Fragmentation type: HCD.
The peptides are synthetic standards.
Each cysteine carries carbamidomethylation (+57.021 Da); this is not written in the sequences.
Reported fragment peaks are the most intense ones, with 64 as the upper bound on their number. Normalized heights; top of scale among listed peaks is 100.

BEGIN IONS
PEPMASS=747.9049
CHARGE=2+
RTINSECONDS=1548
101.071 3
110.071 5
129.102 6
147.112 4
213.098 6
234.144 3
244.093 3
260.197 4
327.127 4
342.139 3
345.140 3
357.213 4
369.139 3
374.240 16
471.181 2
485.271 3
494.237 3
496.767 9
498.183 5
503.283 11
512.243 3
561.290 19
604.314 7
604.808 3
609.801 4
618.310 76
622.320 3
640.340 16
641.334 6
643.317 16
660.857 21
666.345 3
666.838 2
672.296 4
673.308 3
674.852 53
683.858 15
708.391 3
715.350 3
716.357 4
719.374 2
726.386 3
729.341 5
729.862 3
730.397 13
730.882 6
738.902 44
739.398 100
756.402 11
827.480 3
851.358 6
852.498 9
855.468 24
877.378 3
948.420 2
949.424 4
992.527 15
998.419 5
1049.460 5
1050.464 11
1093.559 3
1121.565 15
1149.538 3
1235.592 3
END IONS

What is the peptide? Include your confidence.
NGSRLDIVHENLK (confident, 99%)

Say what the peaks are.
mz,ion
147.112,y_1
260.197,y_2
374.240,y_3
503.283,y_4
640.340,y_5
852.498,y_7
643.317,b_6
756.402,b_7
855.468,b_8
992.527,b_9
496.767,b_9++
1121.565,b_10
561.290,b_10++
618.310,b_11++
674.852,b_12++
129.102,y_1-H2O
357.213,y_3-NH3
485.271,y_4-H2O
609.801,b_11-NH3++
666.345,b_12-NH3++
738.902,prec-H2O++
244.093,internal EN
494.237,internal HENL
110.071,imm. H